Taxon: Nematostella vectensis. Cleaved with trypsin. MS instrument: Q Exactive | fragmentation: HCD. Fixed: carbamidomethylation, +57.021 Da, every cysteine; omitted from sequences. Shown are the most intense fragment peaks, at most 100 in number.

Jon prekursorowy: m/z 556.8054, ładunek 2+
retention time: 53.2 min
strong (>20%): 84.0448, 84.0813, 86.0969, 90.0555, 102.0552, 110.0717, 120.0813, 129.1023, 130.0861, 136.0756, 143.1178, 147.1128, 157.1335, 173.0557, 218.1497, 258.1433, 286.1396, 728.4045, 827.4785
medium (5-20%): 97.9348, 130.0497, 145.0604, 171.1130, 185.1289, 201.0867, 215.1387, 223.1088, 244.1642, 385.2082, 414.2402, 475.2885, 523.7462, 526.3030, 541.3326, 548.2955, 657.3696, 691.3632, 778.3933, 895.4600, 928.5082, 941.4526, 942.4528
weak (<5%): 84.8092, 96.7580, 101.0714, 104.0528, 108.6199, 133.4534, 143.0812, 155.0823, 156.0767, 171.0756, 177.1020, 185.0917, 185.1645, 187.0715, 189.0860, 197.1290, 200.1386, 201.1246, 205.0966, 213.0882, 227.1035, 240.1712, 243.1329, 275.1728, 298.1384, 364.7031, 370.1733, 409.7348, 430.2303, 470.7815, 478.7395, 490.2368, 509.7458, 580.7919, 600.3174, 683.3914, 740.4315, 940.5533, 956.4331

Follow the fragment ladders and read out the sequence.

For the precursor at m/z 556.8054 in charge state 2+, the neutral mass is 1111.596 Da.

y-ion series, C-terminus onward, starting at 19.018 (water plus a proton):
y1 147.1128: +128.0950 = K
y2 218.1497: +71.0369 = A
y4 430.2303: +212.0806 = possibly D + P
y6 657.3696: +227.1393 = possibly A + R, or L/I + N, or Q + V
y7 728.4045: +71.0349 = A
y8 827.4785: +99.0740 = V
y9 940.5533: +113.0748 = L/I
Remaining mass between the last y ion and MH+: 172.05 = possibly D + G

b series, reading in from the N-terminus, initial value a proton (1.007):
b? 173.0557: +172.0484 = possibly D + G
b? 286.1396: +113.0839 = L/I
b? 385.2082: +99.0686 = V
b? 683.3914: +298.1832 = residues not identified by this step
b? 895.4600: +212.0686 = possibly D + P
Interval from the last b ion to the full peptide (MH+ less H2O): 199.13 = possibly A + K

What the steps support is <gap 172.0484>LVA<gap 227.1393><gap 212.0686>AK; they leave the rest open. L is written for L/I.

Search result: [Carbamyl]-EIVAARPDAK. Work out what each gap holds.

172.0484 Da is [Carbamyl]-E, whose residues add up to 172.048.
227.1393 Da is AR, whose residues add up to 227.138.
212.0686 Da is PD, whose residues add up to 212.080.
Whole peptide: calculated 1111.599 Da, measured 1111.596.

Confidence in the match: 90%
Annotated peaks:
- 86.0969: immonium L/I
- 173.0557: b1
- 129.1023: y1-H2O
- 286.1396: b2
- 143.1178: VA-CO internal
- 728.4045: y7
- 218.1497: y2
- 84.0813: immonium K-NH3
- 827.4785: y8
- 102.0552: immonium E
- 84.0448: immonium E-H2O
- 147.1128: y1
- 258.1433: a2
- 130.0861: y1-NH3
- 895.4600: b8
- 145.0604: a1
- 414.2402: y8++
- 385.2082: b3
- 171.1130: VA internal
- 657.3696: y6
- 548.2955: p-NH3++
- 187.0715: DA internal
- 430.2303: y4
- 940.5533: y9
- 470.7815: y9++
- 683.3914: b6
- 201.1246: y2-NH3
- 143.0812: AA internal
- 200.1386: y2-H2O
- 364.7031: y7++
- 213.0882: PD internal
- 185.0917: PD-CO internal